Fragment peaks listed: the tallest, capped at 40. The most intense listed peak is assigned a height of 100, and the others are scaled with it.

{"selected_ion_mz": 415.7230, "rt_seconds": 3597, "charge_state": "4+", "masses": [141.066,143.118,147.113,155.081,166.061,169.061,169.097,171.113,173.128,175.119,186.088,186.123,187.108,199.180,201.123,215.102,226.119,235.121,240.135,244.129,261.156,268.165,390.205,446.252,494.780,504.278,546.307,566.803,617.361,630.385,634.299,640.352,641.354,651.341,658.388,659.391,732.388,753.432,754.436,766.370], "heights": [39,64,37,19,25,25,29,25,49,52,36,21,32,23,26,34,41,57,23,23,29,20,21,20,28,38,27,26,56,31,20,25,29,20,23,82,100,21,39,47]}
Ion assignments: y1 = 147.11, y2 = 261.16, y5 = 651.34, y6 = 766.37, y10(2+) = 566.80, b2 = 186.09, y2-NH3 = 244.13, b2-NH3 = 169.06
Candidate: ANVDKPGLVDDFKNK
ID confidence: fairly confident, 90%
Mods: none | Molecular formula: C73H118N20O24 | Theoretical neutral mass: 1658.8628 Da | Error: +0.1 ppm | Cleavages seen: 6 of 14 | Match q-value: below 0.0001 | Observed mass: 1658.863 Da | Residues the ladder does not order: A1-N2, V3-K5, P6-V9, D11-K13

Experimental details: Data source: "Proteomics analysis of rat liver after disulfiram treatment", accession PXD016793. Source organism: Rattus norvegicus. Sample conditions: strain: Sprague-Dawley; material: liver; treatment: none (standard diet alone); dose: 0 mg/kg body weight; medium: standard diet; time: 12 weeks. Protease used: trypsin. Recorded with HCD fragmentation (instrument: Q Exactive).